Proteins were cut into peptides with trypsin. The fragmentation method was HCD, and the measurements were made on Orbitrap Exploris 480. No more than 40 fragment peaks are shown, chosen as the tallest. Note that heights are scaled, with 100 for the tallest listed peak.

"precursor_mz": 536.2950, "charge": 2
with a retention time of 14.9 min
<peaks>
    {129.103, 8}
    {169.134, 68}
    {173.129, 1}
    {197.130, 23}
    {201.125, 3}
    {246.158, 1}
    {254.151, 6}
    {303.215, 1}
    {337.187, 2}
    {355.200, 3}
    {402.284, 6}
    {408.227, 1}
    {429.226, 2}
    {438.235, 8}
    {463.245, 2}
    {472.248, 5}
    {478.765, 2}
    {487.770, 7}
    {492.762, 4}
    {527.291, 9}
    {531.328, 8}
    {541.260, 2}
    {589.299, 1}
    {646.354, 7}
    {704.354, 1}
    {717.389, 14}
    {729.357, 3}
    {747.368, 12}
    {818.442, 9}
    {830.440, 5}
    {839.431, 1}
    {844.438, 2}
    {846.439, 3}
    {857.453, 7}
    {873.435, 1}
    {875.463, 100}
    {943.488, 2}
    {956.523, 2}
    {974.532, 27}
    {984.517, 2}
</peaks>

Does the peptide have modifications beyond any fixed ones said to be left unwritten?
No modifications to list.

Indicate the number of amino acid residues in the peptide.
The peptide is 10 residues long.

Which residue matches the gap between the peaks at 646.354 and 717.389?
The spacing of 71.035 matches alanine (A), whose residue mass is 71.037.

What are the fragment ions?
* 129.103 = y1-H2O+
* 169.134 = a2+
* 197.130 = b2+
* 254.151 = b3+
* 303.215 = y2+
* 337.187 = b4-H2O+
* 355.200 = b4+
* 402.284 = y3+
* 408.227 = b5-H2O+
* 429.226 = y8-H2O++
* 438.235 = y8++
* 463.245 = b9++
* 478.765 = y9-H2O++
* 487.770 = y9++
* 527.291 = p-H2O++
* 531.328 = y4+
* 541.260 = b6+
* 646.354 = y5+
* 717.389 = y6+
* 818.442 = y7+
* 857.453 = y8-H2O+
* 875.463 = y8+
* 956.523 = y9-H2O+
* 974.532 = y9+

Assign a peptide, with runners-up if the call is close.
PVGTADEVRK [very strong, 99%]

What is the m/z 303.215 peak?
The ion y2+ accounts for m/z 303.215: the last 2 residues (RK), charge 1+.

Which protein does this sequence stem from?
UDP-glucose 6-dehydrogenase (C3Y92_12650, A0A4P6I2H5, Solidesulfovibrio carbinolicus), residues 123 to 132.

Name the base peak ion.
The peak at m/z 875.463 belongs to y8+, i.e. the last 8 residues (GTADEVRK), charge 1+.